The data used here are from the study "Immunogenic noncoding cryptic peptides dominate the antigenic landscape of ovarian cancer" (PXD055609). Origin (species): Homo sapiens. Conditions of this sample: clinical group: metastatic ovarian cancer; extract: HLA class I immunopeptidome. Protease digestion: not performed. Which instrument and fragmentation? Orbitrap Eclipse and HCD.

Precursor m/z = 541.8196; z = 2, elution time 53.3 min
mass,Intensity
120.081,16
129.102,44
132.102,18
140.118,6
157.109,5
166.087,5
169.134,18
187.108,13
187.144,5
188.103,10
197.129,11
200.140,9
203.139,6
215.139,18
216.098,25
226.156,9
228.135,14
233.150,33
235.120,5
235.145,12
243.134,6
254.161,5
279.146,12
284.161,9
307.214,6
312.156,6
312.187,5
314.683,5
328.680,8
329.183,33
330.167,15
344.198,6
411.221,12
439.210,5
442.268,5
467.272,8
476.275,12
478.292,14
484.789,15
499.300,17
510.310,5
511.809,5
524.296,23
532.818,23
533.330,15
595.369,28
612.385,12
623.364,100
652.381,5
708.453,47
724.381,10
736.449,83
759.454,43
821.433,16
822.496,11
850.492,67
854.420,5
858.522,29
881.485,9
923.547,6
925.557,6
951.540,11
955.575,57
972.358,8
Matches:
  RPVNGVINTL - confident
Calculated mass: 1081.6244 Da; Bonds covered: 7 of 9; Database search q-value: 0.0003; Organism: Homo sapiens; Neutral mass: 1081.625 Da; Order not shown by the fragments: R1-P2, V3-N4
What each peak is: b6 623.364; b7 736.449; b8 850.492; a7 708.453; y3-H2O 329.183; y2 233.150; a6 595.369; int NT 216.098; prec-H2O^2 532.818; b5 524.296; int PV-CO 169.134; y2-H2O 215.139; y1 132.102; y3-NH3 330.167; int IN 228.135; b9^2 476.275; b9 951.540; a8 822.496; int PV 197.129; int NT-CO 188.103; int IN-CO 200.140; b4 467.272; a9 923.547; y4-H2O 442.268; b6^2 312.187; b2 254.161